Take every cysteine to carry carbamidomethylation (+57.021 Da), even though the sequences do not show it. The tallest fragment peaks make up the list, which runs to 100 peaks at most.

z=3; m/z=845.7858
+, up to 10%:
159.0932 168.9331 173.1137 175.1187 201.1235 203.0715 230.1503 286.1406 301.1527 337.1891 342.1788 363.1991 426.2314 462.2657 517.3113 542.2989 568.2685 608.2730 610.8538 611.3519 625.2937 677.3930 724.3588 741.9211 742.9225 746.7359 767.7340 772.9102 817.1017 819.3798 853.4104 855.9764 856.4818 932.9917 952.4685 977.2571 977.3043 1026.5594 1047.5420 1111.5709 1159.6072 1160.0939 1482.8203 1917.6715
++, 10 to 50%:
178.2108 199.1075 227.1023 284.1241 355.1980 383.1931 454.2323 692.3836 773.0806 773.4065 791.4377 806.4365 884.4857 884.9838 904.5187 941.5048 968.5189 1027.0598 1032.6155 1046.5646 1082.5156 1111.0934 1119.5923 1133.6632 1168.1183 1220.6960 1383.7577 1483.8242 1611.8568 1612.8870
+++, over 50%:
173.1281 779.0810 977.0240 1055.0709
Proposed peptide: SLPEGVANGVEVYSTKINSKVTSR (confidence 0.99)
Chemical formula: C109H183N31O38
Calculated monoisotopic mass: 2534.3340 Da
Protein: Inter-alpha-trypsin inhibitor heavy chain H3 (ITIH3, F7GAT4)
Species: Macaca mulatta
Explained peaks:
173.13  a2
175.12  y1
199.11  int PE-CO
201.12  b2
227.10  int PE
230.15  int TK
284.12  int PEG
286.14  int EGV
342.18  int GVAN
363.20  y3
383.19  int PEGV
454.23  int PEGVA
462.27  y4
568.27  int PEGVAN
610.85  y11++
611.35  y11++ 13C
677.39  y6
692.38  y12++
741.92  y13++
779.08  y22+++
791.44  y7
806.44  y14++
855.98  y15++
856.48  y15++ 13C
884.49  y16++
884.98  y16++ 13C
904.52  y8
932.99  y17-NH3++
941.50  y17++
968.52  y18-NH3++
977.02  y18++
1026.56  y19++
1027.06  y19++ 13C
1032.62  y9
1046.56  y20-NH3++
1055.07  y20++
1119.59  y21++
1133.66  y10
1159.61  y22-NH3++
1168.12  y22++
1220.70  y11
1383.76  y12
1482.82  y13
1483.82  y13 13C
1611.86  y14

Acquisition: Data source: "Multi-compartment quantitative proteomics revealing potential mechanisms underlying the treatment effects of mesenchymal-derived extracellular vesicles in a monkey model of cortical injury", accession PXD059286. Species of origin: Macaca mulatta. Sample details: material: depleted plasma; health: cortical injury of primary motor cortex; time: 14 days after injury (before second infusion). Proteins were digested with trypsin. Peptides were fragmented with HCD and the spectra were recorded on Orbitrap Fusion Lumos.